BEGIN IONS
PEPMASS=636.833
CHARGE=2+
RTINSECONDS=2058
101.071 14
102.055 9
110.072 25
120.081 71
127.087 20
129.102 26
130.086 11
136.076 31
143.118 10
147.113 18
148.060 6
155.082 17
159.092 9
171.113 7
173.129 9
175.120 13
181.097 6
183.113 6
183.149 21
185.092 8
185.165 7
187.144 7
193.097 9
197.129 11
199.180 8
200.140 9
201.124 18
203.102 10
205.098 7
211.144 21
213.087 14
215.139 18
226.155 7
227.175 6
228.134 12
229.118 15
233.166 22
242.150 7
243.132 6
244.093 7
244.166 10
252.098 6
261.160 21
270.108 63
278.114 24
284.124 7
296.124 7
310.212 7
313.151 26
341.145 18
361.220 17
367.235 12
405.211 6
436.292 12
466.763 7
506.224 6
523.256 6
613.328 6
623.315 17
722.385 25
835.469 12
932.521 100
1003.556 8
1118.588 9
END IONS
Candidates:
1. GPDAPIVFDSVR (very strong)
Modified residues: none
Share of listed intensity explained: 51%
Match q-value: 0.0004
From protein: Hydroxymethylglutaryl-CoA synthase (ERG13, P54839)
Neutral mass: 1271.651 Da
Order not fixed by the main ion series: G1-P2, F8-D9, S10-V11
Peak assignments: 120.081 [imm. F]; 127.087 [a2]; 155.082 [b2]; 175.120 [y1]; 183.149 [PI-CO internal]; 185.092 [PD-CO internal]; 211.144 [PI internal]; 213.087 [PD internal]; 252.098 [b3-H2O]; 270.108 [b3]; 284.124 [PDA internal]; 310.212 [PIV internal]; 313.151 [a4]; 341.145 [b4]; 361.220 [y3]; 466.763 [y8++]; 623.315 [y5]; 722.385 [y6]; 835.469 [y7]; 932.521 [y8]; 1003.556 [y9]; 1118.588 [y10]

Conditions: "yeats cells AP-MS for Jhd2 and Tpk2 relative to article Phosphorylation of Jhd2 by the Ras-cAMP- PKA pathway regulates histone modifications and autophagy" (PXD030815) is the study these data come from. Taxon: Saccharomyces cerevisiae. Sample details: material: affinity-purified protein complexes from cell lysate; medium: YPD rich medium; time: grown to OD600 1.0; extract: anti-FLAG or IgG bead affinity purification, on-bead trypsin digest. Enzyme used for proteolysis: trypsin. Peptides were fragmented with HCD and the spectra were recorded on Q Exactive HF.